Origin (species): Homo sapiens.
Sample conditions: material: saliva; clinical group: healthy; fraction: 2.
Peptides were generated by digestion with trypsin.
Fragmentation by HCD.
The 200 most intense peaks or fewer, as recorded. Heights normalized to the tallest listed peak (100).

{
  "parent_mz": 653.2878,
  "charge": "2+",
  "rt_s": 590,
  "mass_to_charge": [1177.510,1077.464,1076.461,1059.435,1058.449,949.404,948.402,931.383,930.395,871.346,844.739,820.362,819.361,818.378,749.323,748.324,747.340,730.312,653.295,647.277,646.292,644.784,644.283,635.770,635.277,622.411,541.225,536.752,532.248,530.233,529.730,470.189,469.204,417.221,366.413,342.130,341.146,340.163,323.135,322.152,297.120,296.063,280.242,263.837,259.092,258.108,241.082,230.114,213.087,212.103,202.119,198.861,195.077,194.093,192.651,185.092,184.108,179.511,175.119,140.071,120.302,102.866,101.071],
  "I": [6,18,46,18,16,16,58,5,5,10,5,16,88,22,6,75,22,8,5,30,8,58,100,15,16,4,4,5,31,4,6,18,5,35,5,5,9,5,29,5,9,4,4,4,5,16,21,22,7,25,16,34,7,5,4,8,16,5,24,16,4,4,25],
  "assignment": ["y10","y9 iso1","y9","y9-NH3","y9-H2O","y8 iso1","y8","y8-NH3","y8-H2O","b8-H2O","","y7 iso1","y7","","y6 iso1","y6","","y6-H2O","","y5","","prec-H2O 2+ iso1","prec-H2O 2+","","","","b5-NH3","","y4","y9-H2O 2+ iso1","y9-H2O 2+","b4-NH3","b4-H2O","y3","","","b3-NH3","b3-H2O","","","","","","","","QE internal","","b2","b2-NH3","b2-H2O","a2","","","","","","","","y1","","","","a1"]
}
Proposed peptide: QTQEATN(+0.98)DQNR, confident
Calculated monoisotopic mass: 1304.5593 Da; Error: +1.3 ppm; Protein: Cornulin (CRNN, Q9UBG3); Protein positions: 256-266; Species: Homo sapiens